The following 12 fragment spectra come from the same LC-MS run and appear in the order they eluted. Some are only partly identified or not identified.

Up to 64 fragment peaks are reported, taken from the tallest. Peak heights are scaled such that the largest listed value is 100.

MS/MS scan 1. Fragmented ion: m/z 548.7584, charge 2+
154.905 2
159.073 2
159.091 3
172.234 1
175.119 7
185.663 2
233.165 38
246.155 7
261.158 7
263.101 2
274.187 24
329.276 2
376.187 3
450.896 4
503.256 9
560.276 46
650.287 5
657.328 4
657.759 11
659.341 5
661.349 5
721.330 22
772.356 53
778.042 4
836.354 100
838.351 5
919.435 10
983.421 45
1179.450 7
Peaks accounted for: 175.12 (y1+), 233.17 (a2+), 261.16 (b2+), 263.10 (int FD), 376.19 (b3+), 657.33 (b6-H2O+), 721.33 (y6+), 836.35 (y7+), 983.42 (y8+)
Hits: {"LFDGIESC(cam)R": "65%", "other": "35%"}

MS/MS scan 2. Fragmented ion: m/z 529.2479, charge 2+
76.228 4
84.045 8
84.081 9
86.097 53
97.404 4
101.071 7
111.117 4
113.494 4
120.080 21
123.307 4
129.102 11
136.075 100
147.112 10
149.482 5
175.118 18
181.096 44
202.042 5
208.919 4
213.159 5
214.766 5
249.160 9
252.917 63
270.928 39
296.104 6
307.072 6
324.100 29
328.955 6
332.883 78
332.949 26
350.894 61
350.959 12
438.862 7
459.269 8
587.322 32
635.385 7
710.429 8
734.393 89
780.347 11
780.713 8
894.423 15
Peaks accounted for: 84.05 (imm(Q-NH3)), 101.07 (imm(Q)), 120.08 (imm(F)), 136.08 (imm(Y)), 175.12 (y1+), 296.10 (a2+), 324.10 (b2+), 459.27 (y4+), 587.32 (y5+), 734.39 (y6+), 894.42 (y7+)
Hits: {"YC(cam)FQNVAR": "90%"}
Calculated monoisotopic mass: 1056.4811 Da | Matched intensity: 39% | Bonds covered: 5 of 7

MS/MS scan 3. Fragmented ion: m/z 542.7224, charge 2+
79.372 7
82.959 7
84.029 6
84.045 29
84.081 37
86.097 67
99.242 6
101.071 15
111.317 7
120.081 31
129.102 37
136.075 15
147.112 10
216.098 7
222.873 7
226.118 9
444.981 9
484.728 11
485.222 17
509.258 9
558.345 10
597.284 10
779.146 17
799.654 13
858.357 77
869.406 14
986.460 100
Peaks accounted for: no ion series assigned
Hits: no peptide assigned

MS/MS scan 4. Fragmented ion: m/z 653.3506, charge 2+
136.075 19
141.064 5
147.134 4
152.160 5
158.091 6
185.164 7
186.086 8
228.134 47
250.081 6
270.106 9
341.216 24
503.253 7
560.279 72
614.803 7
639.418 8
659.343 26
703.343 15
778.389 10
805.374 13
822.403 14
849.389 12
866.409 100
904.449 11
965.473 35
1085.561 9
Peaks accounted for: 136.08 (imm(Y)), 158.09 (y1-NH3+), 228.13 (b2+), 341.22 (b3+), 703.34 (y6+), 866.41 (y7+), 965.47 (y8+)
Hits: {"LNLVYNSVNNR": "90%"}
Calculated monoisotopic mass: 1304.6837 Da | Matched intensity: 51% | Bonds covered: 4 of 10

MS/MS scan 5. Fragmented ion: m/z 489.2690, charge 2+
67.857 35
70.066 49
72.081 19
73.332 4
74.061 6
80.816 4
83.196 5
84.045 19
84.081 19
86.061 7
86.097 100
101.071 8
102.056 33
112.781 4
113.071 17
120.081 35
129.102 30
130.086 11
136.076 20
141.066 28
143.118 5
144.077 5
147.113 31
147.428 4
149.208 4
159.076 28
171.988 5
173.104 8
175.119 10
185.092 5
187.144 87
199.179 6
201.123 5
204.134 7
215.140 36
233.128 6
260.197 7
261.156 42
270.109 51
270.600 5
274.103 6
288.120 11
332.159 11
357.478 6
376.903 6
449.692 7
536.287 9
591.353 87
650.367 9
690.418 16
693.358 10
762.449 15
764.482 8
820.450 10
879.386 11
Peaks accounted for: 70.07 (imm(P)), 72.08 (imm(V)), 74.06 (imm(T)), 84.05 (imm(E-H2O)), 84.08 (imm(K-NH3)), 86.10 (imm(L/I)), 102.06 (imm(E)), 120.08 (imm(F)), 129.10 (y1-H2O+), 130.09 (y1-NH3+), 141.07 (b2-H2O+), 147.11 (y1+), 159.08 (b2+), 185.09 (int PS), 260.20 (y2+), 270.11 (b3-H2O+), 288.12 (b3+), 332.16 (int PSF), 591.35 (y5+), 690.42 (y6+)
Hits: {"GTEVPSFLK": "75%", "other": "25%"}

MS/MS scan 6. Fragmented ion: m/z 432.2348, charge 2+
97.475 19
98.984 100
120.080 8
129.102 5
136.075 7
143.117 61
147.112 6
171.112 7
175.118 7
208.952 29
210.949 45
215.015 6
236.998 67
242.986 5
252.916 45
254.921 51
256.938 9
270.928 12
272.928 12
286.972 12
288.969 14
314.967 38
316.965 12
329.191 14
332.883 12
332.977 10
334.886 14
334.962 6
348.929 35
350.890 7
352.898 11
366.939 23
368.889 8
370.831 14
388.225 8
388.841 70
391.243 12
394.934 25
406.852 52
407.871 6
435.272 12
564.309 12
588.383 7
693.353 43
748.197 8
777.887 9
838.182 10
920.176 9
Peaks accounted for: 120.08 (imm(F)), 143.12 (a2+), 171.11 (b2+), 175.12 (y1+), 435.27 (y3+), 564.31 (y4+), 693.35 (y5+)
Hits: {"GLEEFLR": "45%", "other": "55%"}

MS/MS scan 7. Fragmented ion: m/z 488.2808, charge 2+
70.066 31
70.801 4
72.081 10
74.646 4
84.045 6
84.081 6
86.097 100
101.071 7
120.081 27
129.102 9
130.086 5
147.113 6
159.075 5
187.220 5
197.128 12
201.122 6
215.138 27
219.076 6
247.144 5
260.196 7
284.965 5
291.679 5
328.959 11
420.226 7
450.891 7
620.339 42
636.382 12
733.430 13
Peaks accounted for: 84.05 (imm(E-H2O)), 84.08 (imm(K-NH3)), 86.10 (imm(L/I)), 129.10 (y1-H2O+), 130.09 (y1-NH3+), 147.11 (y1+), 201.12 (int LS), 215.14 (a2+), 260.20 (y2+), 420.23 (y3+), 620.34 (y5+), 733.43 (y6+)
Hits: {"ELLSIC(cam)LK": "90%"}
Calculated monoisotopic mass: 974.5471 Da | Matched intensity: 60% | Bonds covered: 5 of 7

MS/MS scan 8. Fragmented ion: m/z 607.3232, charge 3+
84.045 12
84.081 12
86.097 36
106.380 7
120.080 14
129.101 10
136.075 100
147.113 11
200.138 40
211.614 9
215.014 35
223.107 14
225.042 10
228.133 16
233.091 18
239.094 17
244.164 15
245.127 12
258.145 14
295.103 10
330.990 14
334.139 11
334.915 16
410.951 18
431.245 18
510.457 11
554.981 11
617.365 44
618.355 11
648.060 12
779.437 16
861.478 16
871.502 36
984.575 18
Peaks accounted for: no ion series assigned
Hits: not identified

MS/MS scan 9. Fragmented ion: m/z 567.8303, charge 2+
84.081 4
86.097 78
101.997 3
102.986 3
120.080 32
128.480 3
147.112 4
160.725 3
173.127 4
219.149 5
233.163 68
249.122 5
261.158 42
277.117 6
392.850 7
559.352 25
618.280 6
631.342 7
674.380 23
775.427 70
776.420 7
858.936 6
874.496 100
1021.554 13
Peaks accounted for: no ion series assigned
Hits: no peptide assigned

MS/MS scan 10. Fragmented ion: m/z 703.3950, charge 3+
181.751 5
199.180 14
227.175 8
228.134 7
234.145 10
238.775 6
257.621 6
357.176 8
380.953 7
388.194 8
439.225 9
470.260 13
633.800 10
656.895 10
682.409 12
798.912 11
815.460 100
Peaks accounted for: 199.18 (a2+), 227.18 (b2+), 234.15 (y2+), 357.18 (int IQD), 470.26 (b4+), 682.41 (b6+), 815.46 (y9+)
Hits: {"LIQDIVVGNVNQPGSGAIVSK": "90%"}
Calculated monoisotopic mass: 2107.1637 Da | Matched intensity: 68% | Bonds covered: 5 of 20

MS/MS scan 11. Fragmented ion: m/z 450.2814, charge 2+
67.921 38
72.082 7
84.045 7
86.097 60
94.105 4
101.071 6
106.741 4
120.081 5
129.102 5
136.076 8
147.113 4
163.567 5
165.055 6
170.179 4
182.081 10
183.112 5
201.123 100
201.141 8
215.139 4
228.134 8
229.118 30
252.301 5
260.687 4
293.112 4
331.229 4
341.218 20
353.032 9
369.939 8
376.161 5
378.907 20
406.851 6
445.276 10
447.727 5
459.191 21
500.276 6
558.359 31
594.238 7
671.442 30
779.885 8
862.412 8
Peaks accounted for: 86.10 (imm(L/I)), 129.10 (y1-H2O+), 147.11 (y1+), 201.12 (a2+), 228.13 (int IN), 229.12 (b2+), 331.23 (y3+), 341.22 (int LIN), 445.28 (y4+), 558.36 (y5+), 671.44 (y6+)
Hits: {"DLLINLAK": "85%", "other": "15%"}
Calculated monoisotopic mass: 898.5488 Da | Matched intensity: 56% | Bonds covered: 5 of 7

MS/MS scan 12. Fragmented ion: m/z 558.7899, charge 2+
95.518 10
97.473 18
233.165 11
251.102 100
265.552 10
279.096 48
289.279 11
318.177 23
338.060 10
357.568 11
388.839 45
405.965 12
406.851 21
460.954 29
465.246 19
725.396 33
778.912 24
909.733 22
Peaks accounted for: 251.10 (a2+), 279.10 (b2+), 318.18 (y3+), 465.25 (y4+), 725.40 (y6+)
Hits: {"DYLFLFNGK": "90%"}
Calculated monoisotopic mass: 1115.5651 Da | Matched intensity: 49% | Bonds covered: 4 of 8

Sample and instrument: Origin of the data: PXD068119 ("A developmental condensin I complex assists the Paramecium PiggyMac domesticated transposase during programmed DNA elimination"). The sample analysed here came from Paramecium tetraurelia. Peptides were generated by digestion with trypsin. For these measurements the instrument was timsTOF Pro 2.